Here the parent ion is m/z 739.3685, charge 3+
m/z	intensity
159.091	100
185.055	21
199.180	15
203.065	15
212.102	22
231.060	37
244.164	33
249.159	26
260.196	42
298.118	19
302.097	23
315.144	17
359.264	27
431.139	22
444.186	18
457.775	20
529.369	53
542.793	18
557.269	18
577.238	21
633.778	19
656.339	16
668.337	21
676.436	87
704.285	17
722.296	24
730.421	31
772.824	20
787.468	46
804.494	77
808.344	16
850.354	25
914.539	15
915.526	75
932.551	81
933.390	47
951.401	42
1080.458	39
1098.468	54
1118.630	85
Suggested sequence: DDAEKYQTFWQQFGLVLK
Confidence: 0.99
Mods: none
Formula: C104H150N24O30
Error: -5.1 ppm
Matched intensity: 75%
Cleavages seen: 13 of 17
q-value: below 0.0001
Measured neutral mass: 2215.084 Da
Peak assignments:
m/z 159.091: W immonium
m/z 203.065: a2
m/z 231.060: b2
m/z 260.196: y2
m/z 302.097: b3
m/z 315.144: int. WQ
m/z 359.264: y3
m/z 431.139: b4
m/z 529.369: y5
m/z 633.778: b10-18^2+
m/z 676.436: y6
m/z 704.285: b6-18
m/z 722.296: b6
m/z 787.468: y7-17
m/z 804.494: y7
m/z 850.354: b7
m/z 915.526: y8-17
m/z 932.551: y8
m/z 933.390: b8-18
m/z 951.401: b8
m/z 1080.458: b9-18
m/z 1098.468: b9
m/z 1118.630: y9

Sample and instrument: Enzyme used for proteolysis: trypsin. The measurements used Orbitrap Fusion Lumos as the mass spectrometer and HCD for fragmentation.